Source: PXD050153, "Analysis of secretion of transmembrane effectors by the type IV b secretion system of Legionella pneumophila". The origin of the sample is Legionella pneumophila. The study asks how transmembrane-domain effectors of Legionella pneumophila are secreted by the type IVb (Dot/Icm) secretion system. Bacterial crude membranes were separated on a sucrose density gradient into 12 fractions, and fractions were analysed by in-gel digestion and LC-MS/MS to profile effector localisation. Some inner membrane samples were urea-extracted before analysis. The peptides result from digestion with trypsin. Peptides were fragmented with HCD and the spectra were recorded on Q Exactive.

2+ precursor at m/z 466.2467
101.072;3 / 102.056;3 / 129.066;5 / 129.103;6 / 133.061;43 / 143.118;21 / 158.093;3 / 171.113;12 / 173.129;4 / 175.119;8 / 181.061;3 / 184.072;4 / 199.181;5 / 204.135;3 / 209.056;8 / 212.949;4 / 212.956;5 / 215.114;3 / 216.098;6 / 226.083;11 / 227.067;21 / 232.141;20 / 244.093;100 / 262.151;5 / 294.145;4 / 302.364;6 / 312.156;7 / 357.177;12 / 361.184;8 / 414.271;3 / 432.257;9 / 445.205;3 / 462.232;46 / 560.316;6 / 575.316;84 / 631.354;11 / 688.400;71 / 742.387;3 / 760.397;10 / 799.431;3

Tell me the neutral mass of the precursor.
That works out to 930.479 Da: (m/z − 1.00728) × 2.

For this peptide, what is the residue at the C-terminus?
R = arginine.

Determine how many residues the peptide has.
Its length is 8 residues.

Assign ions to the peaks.
y1 at 175.119, y2 at 232.141, y3 at 361.184, y4 at 462.232, y5 at 575.316, y6 at 688.400, b2 at 244.093, b3 at 357.177, y1-NH3 at 158.093, y2-NH3 at 215.114, y4-NH3 at 445.205, y7-NH3 at 799.431, b2-H2O at 226.083, b2-NH3 at 227.067, a2 at 216.098, Imm-Q at 101.072, Imm-E at 102.056

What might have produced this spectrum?
DQIITEGR
Conf.: almost certain, 99%

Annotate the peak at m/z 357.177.
m/z 357.177 is assigned as b3, that is, the first 3 residues (DQI), charge 1+.